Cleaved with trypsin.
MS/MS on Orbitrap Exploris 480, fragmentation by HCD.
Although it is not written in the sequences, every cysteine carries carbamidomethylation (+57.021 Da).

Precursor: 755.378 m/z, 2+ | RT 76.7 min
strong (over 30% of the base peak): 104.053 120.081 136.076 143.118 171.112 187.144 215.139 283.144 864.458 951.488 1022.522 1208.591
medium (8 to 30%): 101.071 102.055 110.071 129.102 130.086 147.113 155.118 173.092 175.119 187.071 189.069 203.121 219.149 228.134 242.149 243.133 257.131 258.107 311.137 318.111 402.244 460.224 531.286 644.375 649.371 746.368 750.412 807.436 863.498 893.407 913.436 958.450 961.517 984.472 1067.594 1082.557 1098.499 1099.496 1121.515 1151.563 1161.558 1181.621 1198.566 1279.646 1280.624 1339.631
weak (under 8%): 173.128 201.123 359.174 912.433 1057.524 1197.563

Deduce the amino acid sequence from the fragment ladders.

Since the precursor at m/z 755.378 has charge 2+, its neutral mass is 1508.741 Da.

y-ion series, C-terminus onward, starting at 19.018 (water plus a proton):
y1 175.119: +156.101 = R
y3 402.244: +227.125 = a gap (could be A + R, or L/I + N, or Q + V, in either order)
y4 531.286: +129.042 = E
y5 644.375: +113.089 = L/I
y6 807.436: +163.061 = Y
y7 864.458: +57.022 = G
y8 951.488: +87.030 = S
y9 1022.522: +71.034 = A
y10 1151.563: +129.041 = E
y11 1208.591: +57.028 = G
y12 1339.631: +131.040 = M
Final y -> MH+: 170.12 = a gap (could be A + V, or G + L/I, in either order)

Reading from the N-terminal end, the b series starts at a proton (1.007):
b2 171.112: +170.105 = a gap (could be A + V, or G + L/I, in either order)
b4 359.174: +188.062 = a gap (could be G + M, or S + T, in either order)

These singly charged ions give only part of the sequence: {170.105}MGEASGYLE{227.125}R. L stands for leucine or isoleucine, which have the same mass.

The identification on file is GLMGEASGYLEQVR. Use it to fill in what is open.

170.105: GL, 170.106 by calculation
227.125: QV, 227.127 by calculation
Whole peptide: calculated 1508.729 Da, measured 1508.741.

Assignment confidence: probable
Fragment matches:
Imm-Q 101.071
Imm-E 102.055
Imm-M 104.053
Imm-Y 136.076
a2 143.118
b2 171.112
y1 175.119
GE internal 187.071
MG internal 189.069
LE-CO internal 215.139
QV internal 228.134
LE internal 243.133
EQ internal 258.107
MGE internal 318.111
b4 359.174
y3 402.244
y4 531.286
y5 644.375
p-H2O²⁺ 746.368
y6 807.436
y7 864.458
y8 951.488
y9 1022.522
y10 1151.563
y11 1208.591
y12 1339.631